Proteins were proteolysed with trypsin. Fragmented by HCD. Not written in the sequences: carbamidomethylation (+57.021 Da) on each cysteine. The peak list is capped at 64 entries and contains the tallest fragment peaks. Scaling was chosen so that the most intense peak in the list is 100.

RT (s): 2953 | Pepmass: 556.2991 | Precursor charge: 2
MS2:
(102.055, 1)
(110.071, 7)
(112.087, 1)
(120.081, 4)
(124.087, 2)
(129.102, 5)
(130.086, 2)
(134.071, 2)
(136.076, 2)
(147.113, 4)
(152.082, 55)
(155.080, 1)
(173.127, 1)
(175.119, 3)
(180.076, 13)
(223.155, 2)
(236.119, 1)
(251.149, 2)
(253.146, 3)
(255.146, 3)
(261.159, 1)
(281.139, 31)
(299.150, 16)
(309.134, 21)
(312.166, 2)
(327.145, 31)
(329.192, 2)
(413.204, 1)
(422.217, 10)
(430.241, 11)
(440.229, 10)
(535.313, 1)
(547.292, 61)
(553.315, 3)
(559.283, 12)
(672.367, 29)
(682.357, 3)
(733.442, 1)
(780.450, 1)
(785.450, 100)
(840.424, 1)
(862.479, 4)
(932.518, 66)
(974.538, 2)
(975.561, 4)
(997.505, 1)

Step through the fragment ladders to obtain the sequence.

The precursor sits at m/z 556.2991 with charge 2+, so the neutral mass is 1110.584 Da.

Stepping through the y ions from the C-terminus, beginning from water plus a proton (19.018):
y1 175.119: +156.101 = R
y3 329.192: +154.073 = possibly G + P (order not shown)
y4 430.241: +101.049 = T
y5 559.283: +129.042 = E
y6 672.367: +113.084 = L/I
y7 785.450: +113.083 = L/I
y8 932.518: +147.068 = F
Subtracting the last y ion from MH+: 179.07 = H with the terminal +42.01

b ions, from the N-terminus, starting at a proton (1.007):
b1 180.076: +179.069 = H with the terminal +42.01
b2 327.145: +147.069 = F
b3 440.229: +113.084 = L/I
b4 553.315: +113.086 = L/I
b5 682.357: +129.042 = E
b7 840.424: +158.067 = possibly A + S, or G + T (order not shown)
Final b -> MH+ less water: 253.16 = possibly P + R (order not shown)

b 840.424 plus y 329.192 differs from the neutral mass plus two protons by 57.02 = G
b 840.424 plus y 175.119 differs from the neutral mass plus two protons by 97.06 = P

Answer: the peptide is [Acetyl]-HFLIETGPR, with calculated mass 1110.582 Da. These steps cannot tell L from I.

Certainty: very strong, 99%
Interpreted peaks: 102.055 = imm E; 110.071 = imm H; 112.087 = imm R-NH3; 120.081 = imm F; 152.082 = a1+; 155.080 = int(GP); 175.119 = y1+; 180.076 = b1+; 255.146 = y2-NH3+; 261.159 = int(FL); 299.150 = a2+; 309.134 = b2-H2O+; 312.166 = y3-NH3+; 327.145 = b2+; 329.192 = y3+; 422.217 = b3-H2O+; 430.241 = y4+; 440.229 = b3+; 547.292 = prec-H2O++; 553.315 = b4+; 559.283 = y5+; 672.367 = y6+; 682.357 = b5+; 785.450 = y7+; 840.424 = b7+; 932.518 = y8+